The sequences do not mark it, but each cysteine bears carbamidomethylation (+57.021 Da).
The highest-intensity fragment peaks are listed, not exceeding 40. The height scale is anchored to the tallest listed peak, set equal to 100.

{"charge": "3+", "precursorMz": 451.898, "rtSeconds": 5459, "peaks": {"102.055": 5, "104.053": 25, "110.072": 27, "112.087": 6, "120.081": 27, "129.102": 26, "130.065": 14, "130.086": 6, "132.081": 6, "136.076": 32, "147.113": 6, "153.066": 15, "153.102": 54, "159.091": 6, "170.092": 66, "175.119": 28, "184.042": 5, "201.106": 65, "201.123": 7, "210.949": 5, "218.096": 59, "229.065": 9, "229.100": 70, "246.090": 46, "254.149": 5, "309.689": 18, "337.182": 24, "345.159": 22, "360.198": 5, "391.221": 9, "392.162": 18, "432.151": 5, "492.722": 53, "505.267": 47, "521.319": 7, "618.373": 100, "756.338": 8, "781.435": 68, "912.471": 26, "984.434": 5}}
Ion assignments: 175.119 y(1) +R; 521.319 y(4) +AFK; 618.373 y(5) +P; 309.689 y(5) 2+; 781.435 y(6) +Y; 391.221 y(6) 2+; 912.471 y(7) +M; 505.267 y(8) 2+ +P; 337.182 y(8) 3+; 246.090 b(2) +NM; 345.159 b(3) +V; 229.065 b(2)-NH3; 218.096 a(2); 201.106 internal-PM-CO; 229.100 internal-PM; 392.162 internal-PMY; 104.053 immonium M; 112.087 immonium R-NH3; 120.081 immonium F; 136.076 immonium Y
Candidates, best first:
  NMVPMYPAFKR | 0.99
PTMs: none
Chemical formula: C62H96N16O14S2
Intensity explained: 68%
Backbone bonds with an ion: 7 of 10
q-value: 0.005
Organism: Mus musculus
Peptide ends: one end was not made by the enzyme
Order taken from the database: N1-M2, A8-K10

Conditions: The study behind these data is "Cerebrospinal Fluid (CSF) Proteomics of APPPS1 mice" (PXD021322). This sample is of Mus musculus origin. The peptides result from digestion with trypsin. Setup: Q Exactive, HCD.